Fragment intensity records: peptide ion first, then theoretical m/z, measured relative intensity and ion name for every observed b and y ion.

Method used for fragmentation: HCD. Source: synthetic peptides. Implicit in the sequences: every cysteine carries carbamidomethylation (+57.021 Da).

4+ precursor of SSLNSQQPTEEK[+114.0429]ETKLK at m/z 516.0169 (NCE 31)
147.113/6 "y1"
175.071/9 "b2"
260.197/5 "y2"
288.155/2 "b3"
388.292/2 "y3"
402.198/7 "b4"
430.764/2 "y6(2+)"
439.573/10 "y10(3+)"
489.230/8 "b5"
489.340/3 "y4"
495.285/2 "y7(2+)"
559.806/5 "y8(2+)"
610.330/11 "y9(2+)"
617.289/5 "b6"
658.856/100 "y10(2+)"
722.886/3 "y11(2+)"
745.348/1 "b7"
830.431/3 "y13(2+)"
860.520/2 "y6"
887.453/2 "y14(2+)"
989.563/2 "y7"
1118.605/2 "y8"
1219.653/1 "y9"
1316.706/1 "y10"

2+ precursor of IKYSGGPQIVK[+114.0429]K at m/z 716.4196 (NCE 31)
147.113/20 "y1"
242.186/38 "b2"
389.251/35 "y2"
405.250/22 "b3"
488.319/20 "y3"
492.282/4 "b4"
549.303/3 "b5"
595.830/16 "y10(2+)"
601.403/6 "y4"
606.325/4 "b6"
643.367/6 "b11(2+)"
659.878/58 "y11(2+)"
826.515/17 "y6"
831.436/5 "b8"
883.536/16 "y7"
940.557/28 "y8"
944.520/9 "b9"
1027.589/53 "y9"
1043.588/10 "b10"
1190.653/100 "y10"
1285.726/5 "b11"

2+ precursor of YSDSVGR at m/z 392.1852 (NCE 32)
175.119/29 "y1"
232.140/12 "y2"
251.103/5 "b2"
331.209/10 "y3"
418.241/68 "y4"
533.268/60 "y5"
620.300/100 "y6"

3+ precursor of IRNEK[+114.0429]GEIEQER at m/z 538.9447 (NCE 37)
175.119/25 "y1"
270.192/8 "b2"
304.162/12 "y2"
337.677/3 "y5(2+)"
378.212/7 "b5(2+)"
384.235/10 "b3"
406.722/2 "b6(2+)"
432.220/41 "y3"
471.244/4 "b7(2+)"
513.278/40 "b4"
561.263/100 "y4"
674.347/81 "y5"
751.371/18 "y11(2+)"
755.416/12 "b5"
803.389/18 "y6"
812.437/8 "b6"
860.411/68 "y7"
941.480/22 "b7"
1102.549/1 "y8"

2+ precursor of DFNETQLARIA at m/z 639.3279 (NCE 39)
203.139/18 "y2"
263.103/45 "b2"
359.240/48 "y3"
377.146/20 "b3"
430.277/76 "y4"
506.188/9 "b4"
543.361/67 "y5"
671.420/65 "y6"
772.468/100 "y7"
901.510/40 "y8"
1015.553/39 "y9"
1075.517/3 "b9"

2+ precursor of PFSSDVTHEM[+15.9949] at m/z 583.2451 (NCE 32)
166.053/58 "y1"
245.128/53 "b2"
295.096/40 "y2"
332.160/13 "b3"
419.193/16 "b4"
432.155/49 "y3"
436.201/15 "b8(2+)"
461.185/20 "y8(2+)"
500.722/9 "b9(2+)"
533.202/36 "y4"
534.219/18 "b5"
632.271/14 "y5"
633.288/52 "b6"
734.336/91 "b7"
747.298/20 "y6"
834.330/100 "y7"
871.394/27 "b8"
921.362/100 "y8"
1068.430/44 "y9"

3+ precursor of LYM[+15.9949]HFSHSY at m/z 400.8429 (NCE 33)
182.081/99 "y1"
247.106/70 "y4(2+)"
269.113/100 "y2"
277.155/6 "b2"
389.169/83 "y6(2+)"
406.172/50 "y3"
462.687/53 "y7(2+)"
493.204/55 "y4"
510.224/5 "b8(2+)"
544.219/20 "y8(2+)"
640.273/67 "y5"
777.331/85 "y6"
924.367/10 "y7"

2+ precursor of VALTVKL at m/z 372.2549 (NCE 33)
132.102/12 "y1"
171.113/46 "b2"
260.197/100 "y2"
284.197/3 "b3"
359.265/19 "y3"
385.245/5 "b4"
460.313/30 "y4"
573.397/21 "y5"
644.434/24 "y6"

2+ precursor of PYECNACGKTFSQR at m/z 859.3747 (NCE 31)
175.119/34 "y1"
261.123/69 "b2"
303.178/8 "y2"
390.166/54 "b3"
390.210/28 "y3"
537.278/35 "y4"
550.197/24 "b4"
638.326/84 "y5"
664.795/47 "y11(2+)"
729.317/78 "y12(2+)"
766.421/10 "y6"
810.848/75 "y13(2+)"
823.442/76 "y7"
895.307/7 "b7"
983.473/100 "y8"
1054.510/70 "y9"
1080.424/8 "b9"
1168.553/64 "y10"
1328.583/53 "y11"
1457.626/34 "y12"

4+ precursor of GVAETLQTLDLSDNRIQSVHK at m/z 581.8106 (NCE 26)
147.113/2 "y1"
157.097/24 "b2"
228.134/8 "b3"
284.172/4 "y2"
357.177/5 "b4"
432.905/2 "y11(3+)"
458.225/6 "b5"
470.272/1 "y4"
491.283/10 "y8(2+)"
508.942/2 "y13(3+)"
542.625/1 "y14(3+)"
548.797/8 "y9(2+)"
571.309/7 "b6"
585.311/4 "y15(3+)"
592.313/36 "y10(2+)"
598.331/3 "y5"
623.006/2 "y16(3+)"
648.855/29 "y11(2+)"
656.688/3 "y17(3+)"
699.367/8 "b7"
699.703/5 "y18(3+)"
706.368/100 "y12(2+)"
723.382/6 "y19(3+)"
762.910/28 "y13(2+)"
800.415/8 "b8"
813.434/46 "y14(2+)"
877.463/23 "y15(2+)"
934.005/8 "y16(2+)"
984.529/11 "y17(2+)"
1028.526/3 "b10"

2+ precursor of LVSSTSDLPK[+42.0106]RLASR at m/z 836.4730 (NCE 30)
175.119/10 "y1"
213.160/6 "b2"
262.151/1 "y2"
333.188/1 "y3"
435.269/4 "y7(2+)"
446.272/3 "y4"
491.811/100 "y8(2+)"
549.325/2 "y9(2+)"
643.365/1 "y11(2+)"
686.881/2 "y12(2+)"
690.330/7 "b7"
730.397/7 "y13(2+)"
869.532/3 "y7"
982.616/8 "y8"
1497.827/2 "b14"

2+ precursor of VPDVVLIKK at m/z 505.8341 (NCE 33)
147.113/17 "y1"
197.128/4 "b2"
275.208/12 "y2"
312.155/22 "b3"
388.292/6 "y3"
411.224/15 "b4"
456.300/100 "y8(2+)"
501.376/12 "y4"
510.292/2 "b5"
600.444/16 "y5"
623.376/3 "b6"
699.513/18 "y6"
814.540/36 "y7"
911.592/22 "y8"

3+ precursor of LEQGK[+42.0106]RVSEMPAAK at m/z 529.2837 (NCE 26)
147.113/3 "y1"
218.150/2 "y2"
243.134/23 "b2"
371.193/3 "b3"
386.240/6 "y4"
494.766/4 "y9(2+)"
517.280/9 "y5"
535.285/1 "b9(2+)"
579.819/3 "y10(2+)"
608.329/34 "y11(2+)"
646.323/2 "y6"
672.359/100 "y12(2+)"
733.355/4 "y7"
736.880/38 "y13(2+)"
832.423/1 "y8"

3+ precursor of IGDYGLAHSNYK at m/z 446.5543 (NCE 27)
147.113/7 "y1"
171.113/10 "b2"
286.140/4 "b3"
310.176/4 "y2"
324.659/4 "y5(2+)"
360.177/4 "y6(2+)"
416.719/5 "y7(2+)"
424.219/3 "y3"
445.230/21 "y8(2+)"
449.203/1 "b4"
506.225/5 "b5"
511.251/13 "y4"
526.762/44 "y9(2+)"
584.275/18 "y10(2+)"
612.786/100 "y11(2+)"
648.310/15 "y5"
719.347/21 "y6"
832.431/4 "y7"
889.453/12 "y8"
1052.516/2 "y9"